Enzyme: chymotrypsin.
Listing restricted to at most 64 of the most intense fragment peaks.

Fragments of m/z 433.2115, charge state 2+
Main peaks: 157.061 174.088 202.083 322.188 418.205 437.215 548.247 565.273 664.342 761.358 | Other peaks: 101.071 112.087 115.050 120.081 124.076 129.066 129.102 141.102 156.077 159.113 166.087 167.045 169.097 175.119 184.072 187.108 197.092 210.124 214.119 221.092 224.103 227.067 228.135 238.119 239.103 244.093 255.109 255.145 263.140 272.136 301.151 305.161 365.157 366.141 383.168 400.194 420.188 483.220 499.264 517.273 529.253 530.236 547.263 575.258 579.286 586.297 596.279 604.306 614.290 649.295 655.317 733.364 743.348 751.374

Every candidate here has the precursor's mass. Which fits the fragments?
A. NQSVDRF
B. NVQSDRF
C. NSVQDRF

Option C: NSVQDRF. Matched b and y ions per candidate: 4 for A, 5 for B and 8 for C.

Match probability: 0.99
Assignments: 166.087 (y1); 322.188 (y2); 437.215 (y3); 565.273 (y4); 664.342 (y5); 751.374 (y6); 202.083 (b2); 301.151 (b3); 305.161 (y2-NH3); 420.188 (y3-NH3); 547.263 (y4-H2O); 548.247 (y4-NH3); 733.364 (y6-H2O); 184.072 (b2-H2O); 174.088 (a2); 159.113 (internal SV-CO); 169.097 (internal SV-H2O); 187.108 (internal SV); 228.135 (internal VQ); 244.093 (internal QD); 272.136 (internal DR); 400.194 (internal QDR); 499.264 (internal VQDR); 101.071 (imm Q); 112.087 (imm R-NH3); 120.081 (imm F)